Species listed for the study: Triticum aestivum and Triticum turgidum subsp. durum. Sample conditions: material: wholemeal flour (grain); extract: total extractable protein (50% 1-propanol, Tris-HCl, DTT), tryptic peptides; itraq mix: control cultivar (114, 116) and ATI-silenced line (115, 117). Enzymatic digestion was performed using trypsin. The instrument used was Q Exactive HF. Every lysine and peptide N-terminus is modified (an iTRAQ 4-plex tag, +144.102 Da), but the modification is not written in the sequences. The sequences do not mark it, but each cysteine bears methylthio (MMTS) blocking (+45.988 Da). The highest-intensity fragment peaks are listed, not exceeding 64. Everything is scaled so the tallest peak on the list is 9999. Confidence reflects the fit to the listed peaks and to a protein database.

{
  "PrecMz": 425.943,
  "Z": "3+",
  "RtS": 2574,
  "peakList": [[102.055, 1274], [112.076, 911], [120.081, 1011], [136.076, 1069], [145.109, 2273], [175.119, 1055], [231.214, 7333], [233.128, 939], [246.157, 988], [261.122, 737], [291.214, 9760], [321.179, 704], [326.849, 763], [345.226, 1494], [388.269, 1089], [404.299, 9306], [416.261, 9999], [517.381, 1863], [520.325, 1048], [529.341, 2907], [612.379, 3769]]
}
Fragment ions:
  291.21 y1 +K
  404.30 y2 +I
  517.38 y3 +I
  246.16 b1 +T
  345.23 b2 +V
  416.26 b3 +A
  529.34 b4 +I
  612.38 b5-H2O
  388.27 a3
  102.06 imm E
  145.11 cleaved tag
Likeliest peptide: TVAITEIIK - very strong
PTMs: only the fixed ones
Molecular formula: C53[13C]6H106N12[15N]2O16
Theoretical neutral mass: 1274.8053 Da
Share of listed intensity explained: 74%
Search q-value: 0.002
Observed mass: 1274.807 Da
Order not shown by the fragments: T5-E6